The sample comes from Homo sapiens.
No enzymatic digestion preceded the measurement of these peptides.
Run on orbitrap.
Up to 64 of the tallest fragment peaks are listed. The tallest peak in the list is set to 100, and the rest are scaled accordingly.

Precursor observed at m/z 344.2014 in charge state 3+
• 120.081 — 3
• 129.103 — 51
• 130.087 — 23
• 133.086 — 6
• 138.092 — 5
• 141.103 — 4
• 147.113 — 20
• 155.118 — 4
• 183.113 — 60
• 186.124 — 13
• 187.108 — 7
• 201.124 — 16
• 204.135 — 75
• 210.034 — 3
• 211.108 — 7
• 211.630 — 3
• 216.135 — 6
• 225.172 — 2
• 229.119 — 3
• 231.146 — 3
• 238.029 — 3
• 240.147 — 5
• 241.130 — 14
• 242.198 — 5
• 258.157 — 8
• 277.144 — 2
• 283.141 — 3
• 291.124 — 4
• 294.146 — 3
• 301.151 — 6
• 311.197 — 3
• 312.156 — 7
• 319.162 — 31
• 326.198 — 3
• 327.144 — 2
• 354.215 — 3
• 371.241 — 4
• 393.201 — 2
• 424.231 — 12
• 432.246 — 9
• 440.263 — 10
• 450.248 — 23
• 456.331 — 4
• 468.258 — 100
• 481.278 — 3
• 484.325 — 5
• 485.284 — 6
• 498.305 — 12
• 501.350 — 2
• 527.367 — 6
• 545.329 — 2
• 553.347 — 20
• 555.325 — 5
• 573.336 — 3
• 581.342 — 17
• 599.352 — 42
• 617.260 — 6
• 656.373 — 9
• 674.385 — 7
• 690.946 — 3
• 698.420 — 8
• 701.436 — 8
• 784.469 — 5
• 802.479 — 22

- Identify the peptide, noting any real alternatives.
  EVTRILDGK
Estimated confidence: high, 99%
Other candidates: none found

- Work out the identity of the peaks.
  y1 +K (147.11); y2 +G (204.14); y3 +D (319.16); y4 +L (432.25); y5 +I (545.33); y6 +R (701.44); y7 +T (802.48); b2 +EV (229.12); b5 +TRI (599.35); y1-H2O (129.10); y1-NH3 (130.09); y2-H2O (186.12); y2-NH3 (187.11); y3-H2O (301.15); y7-H2O (784.47); b2-H2O (211.11); b3-H2O (312.16); b4-H2O (468.26); b5-H2O (581.34); a2 (201.12); TR-H2O internal (240.15); TR internal (258.16); TRI internal (371.24); TRIL internal (484.33); RILD internal (498.31)

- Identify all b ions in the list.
  b2 and b5.

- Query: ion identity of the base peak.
  Assignment for m/z 468.258: b4-H2O, i.e. the first 4 residues (EVTR), charge 1+ after loss of water.